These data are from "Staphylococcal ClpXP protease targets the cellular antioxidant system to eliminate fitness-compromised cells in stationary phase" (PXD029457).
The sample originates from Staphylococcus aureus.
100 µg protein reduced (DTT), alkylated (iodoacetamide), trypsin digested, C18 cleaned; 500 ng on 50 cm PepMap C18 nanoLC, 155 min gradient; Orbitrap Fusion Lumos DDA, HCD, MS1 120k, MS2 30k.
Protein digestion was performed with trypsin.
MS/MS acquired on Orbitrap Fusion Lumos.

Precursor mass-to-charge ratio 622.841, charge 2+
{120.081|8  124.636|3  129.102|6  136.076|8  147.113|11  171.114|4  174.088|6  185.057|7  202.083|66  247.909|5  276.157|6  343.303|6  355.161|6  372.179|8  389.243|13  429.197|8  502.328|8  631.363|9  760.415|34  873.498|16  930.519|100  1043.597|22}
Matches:
  SNIGIEEILEK (confidence 0.99)
Modifications: none
Molecular formula: C54H93N13O20
Matched intensity: 92%
Bond coverage: 9 of 10
Organism: Staphylococcus aureus
Explained peaks: 129.102: y(1)-H2O, 147.113: y(1), 171.114: internal IG, 174.088: a(2), 185.057: b(2)-NH3, 202.083: b(2), 276.157: y(2), 355.161: b(4)-NH3, 372.179: internal IEE, 389.243: y(3), 429.197: internal GIEE, 502.328: y(4), 631.363: y(5), 760.415: y(6), 873.498: y(7), 930.519: y(8), 1043.597: y(9)